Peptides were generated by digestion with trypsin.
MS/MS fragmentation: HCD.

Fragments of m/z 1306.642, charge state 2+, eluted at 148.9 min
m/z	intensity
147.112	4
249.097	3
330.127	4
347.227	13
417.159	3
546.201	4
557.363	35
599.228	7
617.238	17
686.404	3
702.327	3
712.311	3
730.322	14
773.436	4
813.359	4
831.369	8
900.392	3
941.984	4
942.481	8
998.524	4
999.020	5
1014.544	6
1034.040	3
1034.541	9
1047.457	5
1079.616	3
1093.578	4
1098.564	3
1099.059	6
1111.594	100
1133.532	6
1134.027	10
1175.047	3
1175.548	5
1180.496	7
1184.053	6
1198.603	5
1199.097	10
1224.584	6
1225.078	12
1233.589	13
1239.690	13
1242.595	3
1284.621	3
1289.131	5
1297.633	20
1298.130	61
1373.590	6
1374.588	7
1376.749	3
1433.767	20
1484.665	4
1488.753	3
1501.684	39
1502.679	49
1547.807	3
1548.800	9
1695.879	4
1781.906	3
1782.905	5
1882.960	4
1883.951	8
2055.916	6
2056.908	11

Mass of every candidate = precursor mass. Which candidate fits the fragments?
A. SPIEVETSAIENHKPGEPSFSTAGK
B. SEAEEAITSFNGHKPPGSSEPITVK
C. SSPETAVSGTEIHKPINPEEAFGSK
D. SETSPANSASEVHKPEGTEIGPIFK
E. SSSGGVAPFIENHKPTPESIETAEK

SEAEEAITSFNGHKPPGSSEPITVK, choice B. Matches (b and y ions) = 2 for A, 29 for B, 3 for C, 3 for D and 4 for E.

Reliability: 99%
Identified fragments:
ion	m/z
y1	147.112
internal EAE	330.127
y3	347.227
b4	417.159
b5	546.201
y5	557.363
b6-H2O	599.228
b6	617.238
y6	686.404
a7	702.327
b7-H2O	712.311
b7	730.322
y7	773.436
b8-H2O	813.359
b8	831.369
b9-H2O	900.392
y18++	941.984
y18++ isotope	942.481
y19++	998.524
y19++ isotope	999.020
y10	1014.544
y20++	1034.040
b10-H2O	1047.457
y11-H2O	1093.578
y21++	1098.564
y21++ isotope	1099.059
y11	1111.594
b22++	1133.532
b22++ isotope	1134.027
b23-H2O++	1175.047
b23-NH3++	1175.548
b23++	1184.053
y23++	1198.603
y23++ isotope	1199.097
b24-H2O++	1224.584
b24-NH3++	1225.078
b24++	1233.589
y12	1239.690
precursor-H2O++	1297.633
precursor-NH3++	1298.130
b13	1373.590
b13 isotope	1374.588
y13	1376.749
y14	1433.767
b14-NH3	1484.665
b14	1501.684
b14 isotope	1502.679
y15	1547.807
y17	1781.906
y17 isotope	1782.905
y18	1882.960
y18 isotope	1883.951
b20	2055.916
b20 isotope	2056.908